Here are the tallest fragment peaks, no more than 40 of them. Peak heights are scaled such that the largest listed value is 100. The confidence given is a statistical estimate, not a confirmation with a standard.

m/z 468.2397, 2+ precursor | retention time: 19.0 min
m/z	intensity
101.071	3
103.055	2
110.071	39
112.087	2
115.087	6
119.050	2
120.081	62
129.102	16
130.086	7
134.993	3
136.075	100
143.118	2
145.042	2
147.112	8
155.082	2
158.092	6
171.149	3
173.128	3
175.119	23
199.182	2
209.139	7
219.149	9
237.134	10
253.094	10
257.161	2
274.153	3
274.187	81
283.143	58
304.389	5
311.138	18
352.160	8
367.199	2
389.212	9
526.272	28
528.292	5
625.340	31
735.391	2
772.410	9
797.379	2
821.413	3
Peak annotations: 136.075 is immonium Y, 274.187 is y2, 120.081 is immonium F, 283.143 is a2, 110.071 is immonium H, 625.340 is y5, 526.272 is y4, 175.119 is y1, 311.138 is b2, 237.134 is internal VH, 253.094 is internal HD, 389.212 is y3, 772.410 is y6, 352.160 is internal VHD, 209.139 is internal VH-CO, 158.092 is y1-NH3, 257.161 is y2-NH3, 112.087 is immonium R-NH3
Possible sequences:
  YFVHDVR | 0.99
PTMs: none
Calculated monoisotopic mass: 934.4661 Da
Error: -1.3 ppm
Share of listed intensity explained: 85%
Precursor neutral mass: 934.465 Da
Residues the ladder does not order: none

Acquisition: Taxonomy: Prorocentrum donghaiense. Enzyme: trypsin. Instrument: Q Exactive HF; fragmentation: HCD.